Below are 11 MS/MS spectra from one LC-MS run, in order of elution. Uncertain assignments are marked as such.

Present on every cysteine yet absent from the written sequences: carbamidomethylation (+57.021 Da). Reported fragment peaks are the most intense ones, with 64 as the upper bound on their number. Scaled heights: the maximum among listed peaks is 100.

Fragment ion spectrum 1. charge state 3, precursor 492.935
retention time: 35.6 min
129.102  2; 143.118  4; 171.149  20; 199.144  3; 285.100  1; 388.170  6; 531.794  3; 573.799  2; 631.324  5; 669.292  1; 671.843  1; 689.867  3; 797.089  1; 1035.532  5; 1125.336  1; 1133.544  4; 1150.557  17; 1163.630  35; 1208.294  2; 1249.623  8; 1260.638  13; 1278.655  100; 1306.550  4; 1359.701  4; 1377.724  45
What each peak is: y9++ = 531.794 | y10 = 1163.630 | y11 = 1278.655 | y12 = 1377.724 | b2 = 199.144 | y1-H2O = 129.102 | y10-NH3++ = 573.799 | y11-H2O = 1260.638 | y11-NH3++ = 631.324 | y12-H2O = 1359.701 | a2 = 171.149
Rank 1: VVDTGGRVERFNK
ID confidence: 0.90
Modified residues: none; Elemental formula: C63H105N21O20; Intensity explained: 79%; Backbone bonds with an ion: 4 of 12; Neutral mass: 1475.783 Da

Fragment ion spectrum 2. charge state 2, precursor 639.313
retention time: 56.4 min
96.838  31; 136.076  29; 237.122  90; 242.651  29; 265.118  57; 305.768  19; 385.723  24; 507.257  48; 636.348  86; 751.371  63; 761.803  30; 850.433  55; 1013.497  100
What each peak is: y5 = 636.348 | y6 = 751.371 | y7 = 850.433 | y8 = 1013.497 | y8++ = 507.257 | b2 = 265.118 | a2 = 237.122 | imm Y = 136.076
Rank 1: TYYVDKGFER
ID confidence: 0.90
Modified residues: none; Elemental formula: C59H84N14O18; Intensity explained: 80%; Backbone bonds with an ion: 4 of 9; Neutral mass: 1276.611 Da

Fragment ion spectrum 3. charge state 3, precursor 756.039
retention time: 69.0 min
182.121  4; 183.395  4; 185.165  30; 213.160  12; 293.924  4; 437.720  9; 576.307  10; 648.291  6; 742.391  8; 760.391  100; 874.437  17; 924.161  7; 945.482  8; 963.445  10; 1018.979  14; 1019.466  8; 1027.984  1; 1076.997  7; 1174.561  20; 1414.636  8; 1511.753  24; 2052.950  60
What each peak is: y5 = 576.307 | y7 = 760.391 | y8 = 874.437 | y8++ = 437.720 | y9 = 945.482 | y19++ = 1076.997 | b2 = 213.160 | b10 = 1174.561 | y7-H2O = 742.391 | a2 = 185.165
Rank 1: IVEDSPKEEFFANPSSDRAK
ID confidence: 0.90
Modified residues: none; Elemental formula: C99H152N26O35; Intensity explained: 59%; Backbone bonds with an ion: 7 of 19; Neutral mass: 2265.095 Da

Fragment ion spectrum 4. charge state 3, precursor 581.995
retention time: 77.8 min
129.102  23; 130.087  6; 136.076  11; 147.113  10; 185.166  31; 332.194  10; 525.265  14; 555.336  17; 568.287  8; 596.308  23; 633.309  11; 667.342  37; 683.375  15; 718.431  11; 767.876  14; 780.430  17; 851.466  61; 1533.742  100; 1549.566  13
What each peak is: y1 = 147.113 | y4 = 525.265 | y5 = 596.308 | y6 = 667.342 | b7 = 683.375 | b8 = 780.430 | b9 = 851.466 | y1-H2O = 129.102 | y1-NH3 = 130.087 | imm Y = 136.076
Rank 1: LAAKPSDPALLAAYQSK
ID confidence: 0.90
Modified residues: none; Elemental formula: C79H130N20O24; Intensity explained: 50%; Backbone bonds with an ion: 7 of 16; Neutral mass: 1742.963 Da

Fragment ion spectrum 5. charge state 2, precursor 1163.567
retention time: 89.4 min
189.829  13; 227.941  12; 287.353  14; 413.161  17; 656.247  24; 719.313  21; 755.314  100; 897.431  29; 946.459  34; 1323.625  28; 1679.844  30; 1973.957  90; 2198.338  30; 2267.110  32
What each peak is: b4 = 413.161 | b6 = 656.247 | b7 = 755.314 | b17++ = 946.459
Rank 1: SGMHQDVPKEDVIIENVTVSE
ID confidence: 0.90
Modified residues: none; Elemental formula: C98H160N26O37S; Intensity explained: 37%; Backbone bonds with an ion: 4 of 20; Neutral mass: 2325.119 Da

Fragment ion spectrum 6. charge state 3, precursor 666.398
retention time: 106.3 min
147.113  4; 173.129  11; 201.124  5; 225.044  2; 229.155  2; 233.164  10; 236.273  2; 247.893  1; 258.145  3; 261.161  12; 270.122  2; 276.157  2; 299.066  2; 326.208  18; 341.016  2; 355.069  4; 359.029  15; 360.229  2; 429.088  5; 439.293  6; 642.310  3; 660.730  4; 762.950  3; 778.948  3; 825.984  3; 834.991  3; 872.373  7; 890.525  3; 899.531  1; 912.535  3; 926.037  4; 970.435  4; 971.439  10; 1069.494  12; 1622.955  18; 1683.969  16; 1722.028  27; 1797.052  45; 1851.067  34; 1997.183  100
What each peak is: y1 = 147.113 | y2 = 276.157 | y14 = 1683.969 | y15 = 1797.052 | b2 = 201.124 | b14 = 1622.955 | b15 = 1722.028 | b16 = 1851.067 | b16++ = 926.037 | y2-H2O = 258.145 | y15-NH3++ = 890.525 | a2 = 173.129 | precursor = 1997.183
Rank 1: SILSELVRQDRLIVVEK
ID confidence: 0.90
Modified residues: none; Elemental formula: C88H157N25O27; Intensity explained: 66%; Backbone bonds with an ion: 5 of 16; Neutral mass: 1996.172 Da

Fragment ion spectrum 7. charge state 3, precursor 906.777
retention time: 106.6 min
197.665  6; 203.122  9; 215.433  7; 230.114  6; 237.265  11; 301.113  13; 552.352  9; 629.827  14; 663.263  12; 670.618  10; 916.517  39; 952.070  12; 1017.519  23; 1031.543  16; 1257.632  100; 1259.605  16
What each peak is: y8 = 916.517 | y9 = 1031.543 | y11 = 1257.632 | b3 = 301.113 | b9 = 1017.519
Rank 1: DGQVVQRFSPDMTPEDPIVMESIK
ID confidence: 0.60
Neutral mass: 2717.309 Da

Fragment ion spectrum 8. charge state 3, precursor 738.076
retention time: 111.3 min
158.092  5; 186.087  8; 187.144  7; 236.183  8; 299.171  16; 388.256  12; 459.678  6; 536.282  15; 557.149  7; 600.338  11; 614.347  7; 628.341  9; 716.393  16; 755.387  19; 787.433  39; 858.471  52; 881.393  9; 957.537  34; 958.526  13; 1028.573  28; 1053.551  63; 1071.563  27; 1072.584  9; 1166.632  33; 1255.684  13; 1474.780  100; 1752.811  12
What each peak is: y4 = 388.256 | y7 = 716.393 | y8 = 787.433 | y9 = 858.471 | y10 = 957.537 | y11 = 1028.573 | b2 = 186.087 | b3 = 299.171 | b10 = 1071.563 | b10++ = 536.282 | b12 = 1255.684 | b12++ = 628.341 | b10-H2O = 1053.551 | b11-H2O = 1166.632 | a2 = 158.092
Rank 1: NAIPREAFATLAVAADNVGALK
ID confidence: 0.90
Modified residues: none; Elemental formula: C98H162N28O30; Intensity explained: 64%; Backbone bonds with an ion: 9 of 21; Neutral mass: 2211.206 Da

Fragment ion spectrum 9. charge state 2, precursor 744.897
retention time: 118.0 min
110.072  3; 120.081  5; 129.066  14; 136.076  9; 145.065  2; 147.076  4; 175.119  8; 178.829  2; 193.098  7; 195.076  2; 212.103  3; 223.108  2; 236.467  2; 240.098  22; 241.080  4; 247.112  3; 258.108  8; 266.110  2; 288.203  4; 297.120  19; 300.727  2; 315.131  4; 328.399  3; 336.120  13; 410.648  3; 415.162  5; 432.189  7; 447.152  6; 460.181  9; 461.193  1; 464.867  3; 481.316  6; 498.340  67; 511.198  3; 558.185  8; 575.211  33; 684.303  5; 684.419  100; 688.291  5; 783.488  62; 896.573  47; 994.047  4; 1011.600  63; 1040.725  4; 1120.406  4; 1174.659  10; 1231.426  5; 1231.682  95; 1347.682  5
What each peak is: y1 = 175.119 | y2 = 288.203 | y4 = 498.340 | y5 = 684.419 | y6 = 783.488 | y7 = 896.573 | y8 = 1011.600 | y9 = 1174.659 | y10 = 1231.682 | b2 = 258.108 | b3 = 315.131 | y4-NH3 = 481.316 | b2-H2O = 240.098 | b2-NH3 = 241.080 | b3-H2O = 297.120 | b4-H2O = 460.181 | b5-H2O = 575.211 | b6-H2O = 688.291 | int. GYD = 336.120 | imm Y = 136.076
Rank 1: EQGYDLVWPIIR
ID confidence: 0.99
Modified residues: none; Elemental formula: C70H105N17O19; Intensity explained: 83%; Backbone bonds with an ion: 9 of 11; Neutral mass: 1487.779 Da

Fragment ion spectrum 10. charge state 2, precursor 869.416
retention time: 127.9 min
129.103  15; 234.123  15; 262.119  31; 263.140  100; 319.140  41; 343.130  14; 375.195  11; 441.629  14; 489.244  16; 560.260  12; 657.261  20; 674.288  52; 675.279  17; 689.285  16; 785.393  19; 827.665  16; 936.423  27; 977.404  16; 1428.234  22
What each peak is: y2 = 263.140 | y8 = 936.423 | b2 = 262.119 | b3 = 319.140 | b5 = 489.244 | y6-H2O = 674.288 | y6-NH3 = 675.279 | a2 = 234.123
Rank 1: NFGVAIAEPFSNNNPF
ID confidence: 0.90
Modified residues: none; Elemental formula: C80H112N20O24; Intensity explained: 63%; Backbone bonds with an ion: 5 of 15; Neutral mass: 1736.817 Da

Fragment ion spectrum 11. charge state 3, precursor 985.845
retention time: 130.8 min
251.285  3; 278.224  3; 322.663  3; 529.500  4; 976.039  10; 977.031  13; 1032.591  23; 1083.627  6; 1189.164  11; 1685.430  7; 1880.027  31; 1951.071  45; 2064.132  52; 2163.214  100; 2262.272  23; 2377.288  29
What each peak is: y18 = 1880.027 | y19 = 1951.071 | y19++ = 976.039 | y20 = 2064.132 | y20++ = 1032.591 | y21 = 2163.214 | y22 = 2262.272 | y23 = 2377.288 | y23++ = 1189.164
Rank 1: GEMNFDVVIASPDAMRVVGQLGQVLGPR
ID confidence: 0.60
Neutral mass: 2954.513 Da

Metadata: The specimen is from Salmonella enterica subsp. enterica serovar Typhimurium str. 14028S. Sample conditions: strain: 14028s (NCTC 12023); genotype: wild type; material: whole cell lysate; treatment: growth temperature 20 °C; medium: LB medium. Proteins were proteolysed with trypsin. Acquisition instrument: Q Exactive.